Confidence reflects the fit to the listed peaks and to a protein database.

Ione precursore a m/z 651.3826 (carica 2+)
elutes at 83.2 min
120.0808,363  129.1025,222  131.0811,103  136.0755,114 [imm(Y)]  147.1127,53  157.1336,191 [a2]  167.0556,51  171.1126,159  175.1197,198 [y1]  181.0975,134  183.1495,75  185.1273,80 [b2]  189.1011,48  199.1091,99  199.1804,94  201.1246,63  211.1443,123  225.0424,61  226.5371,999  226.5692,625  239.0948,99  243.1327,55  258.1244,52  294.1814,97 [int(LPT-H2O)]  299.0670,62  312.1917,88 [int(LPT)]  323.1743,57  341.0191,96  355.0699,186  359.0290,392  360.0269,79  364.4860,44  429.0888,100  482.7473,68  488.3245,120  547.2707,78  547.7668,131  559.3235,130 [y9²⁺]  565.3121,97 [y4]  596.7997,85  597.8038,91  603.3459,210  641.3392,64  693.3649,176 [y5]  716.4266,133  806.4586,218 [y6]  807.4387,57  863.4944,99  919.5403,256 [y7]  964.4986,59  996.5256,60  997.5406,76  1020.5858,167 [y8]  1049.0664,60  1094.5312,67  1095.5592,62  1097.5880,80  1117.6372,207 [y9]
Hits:
1. ALPTLLQYINR	0.99
Mods: none
Theoretical neutral mass: 1300.7503 Da
Explained intensity: 25%
Precursor neutral mass: 1300.751 Da
Residues whose order the peaks leave open: A1-L2, Y8-N10

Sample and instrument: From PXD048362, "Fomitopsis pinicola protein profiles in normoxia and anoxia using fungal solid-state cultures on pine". The analysed material came from Fomitopsis pinicola. Peptides were generated by digestion with trypsin. Which instrument? Orbitrap Exploris 480.